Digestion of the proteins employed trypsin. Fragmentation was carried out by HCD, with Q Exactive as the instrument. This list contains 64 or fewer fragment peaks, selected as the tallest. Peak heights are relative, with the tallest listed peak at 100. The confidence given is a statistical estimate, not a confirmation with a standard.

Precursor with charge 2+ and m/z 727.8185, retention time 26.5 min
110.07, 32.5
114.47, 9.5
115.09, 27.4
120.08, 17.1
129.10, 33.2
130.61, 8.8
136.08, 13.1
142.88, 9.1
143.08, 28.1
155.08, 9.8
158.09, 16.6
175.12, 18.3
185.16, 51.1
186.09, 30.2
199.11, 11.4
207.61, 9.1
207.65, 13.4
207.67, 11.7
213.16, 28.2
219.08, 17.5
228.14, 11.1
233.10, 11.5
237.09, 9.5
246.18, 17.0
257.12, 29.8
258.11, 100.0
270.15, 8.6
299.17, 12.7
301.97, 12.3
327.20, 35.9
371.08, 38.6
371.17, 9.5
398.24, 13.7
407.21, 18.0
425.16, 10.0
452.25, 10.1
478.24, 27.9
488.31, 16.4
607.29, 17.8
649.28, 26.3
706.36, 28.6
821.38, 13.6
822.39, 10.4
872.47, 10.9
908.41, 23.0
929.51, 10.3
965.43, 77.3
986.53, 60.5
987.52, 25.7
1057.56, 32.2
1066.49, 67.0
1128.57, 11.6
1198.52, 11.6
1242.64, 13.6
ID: AADMTGSDVEAMTR 99%
Modified residues: none | Formula: C56H95N17O24S2 | Monoisotopic mass: 1453.6177 Da | Mass error: +3.2 ppm | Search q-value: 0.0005 | Residues the ladder does not order: M12-T13
Fragment annotation: a2+ = 115.09, b2+ = 143.08, y1-NH3+ = 158.09, y1+ = 175.12, b3+ = 258.11, y3+ = 407.21, y4+ = 478.24, y5+ = 607.29, y6+ = 706.36, y7+ = 821.38, y8+ = 908.41, y9+ = 965.43, y10+ = 1066.49